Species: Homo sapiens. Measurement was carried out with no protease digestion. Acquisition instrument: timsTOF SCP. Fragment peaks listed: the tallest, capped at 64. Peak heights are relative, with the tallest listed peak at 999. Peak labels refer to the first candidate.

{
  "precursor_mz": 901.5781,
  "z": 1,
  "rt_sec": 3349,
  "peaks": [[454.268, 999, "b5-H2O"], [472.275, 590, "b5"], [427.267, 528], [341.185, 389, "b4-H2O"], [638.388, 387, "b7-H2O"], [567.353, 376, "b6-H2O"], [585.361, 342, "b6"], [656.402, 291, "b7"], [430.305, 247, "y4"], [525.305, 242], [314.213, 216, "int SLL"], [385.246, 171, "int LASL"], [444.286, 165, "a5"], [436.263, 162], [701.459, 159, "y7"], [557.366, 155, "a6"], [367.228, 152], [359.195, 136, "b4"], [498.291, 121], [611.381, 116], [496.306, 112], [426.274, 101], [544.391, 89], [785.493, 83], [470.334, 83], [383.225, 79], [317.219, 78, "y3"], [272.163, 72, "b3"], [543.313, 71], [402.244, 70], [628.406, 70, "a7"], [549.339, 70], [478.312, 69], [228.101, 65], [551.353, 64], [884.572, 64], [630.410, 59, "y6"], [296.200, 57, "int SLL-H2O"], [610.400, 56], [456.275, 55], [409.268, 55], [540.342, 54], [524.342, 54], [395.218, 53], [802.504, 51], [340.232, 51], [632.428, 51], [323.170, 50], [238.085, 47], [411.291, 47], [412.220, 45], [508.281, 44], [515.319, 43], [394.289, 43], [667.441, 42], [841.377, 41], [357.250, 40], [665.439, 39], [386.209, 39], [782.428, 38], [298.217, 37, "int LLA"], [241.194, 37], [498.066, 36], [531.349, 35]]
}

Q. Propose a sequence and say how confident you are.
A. SLASLLAKV 99%

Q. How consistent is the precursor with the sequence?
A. Theory gives m/z 901.5717; the error is then +7.1 ppm.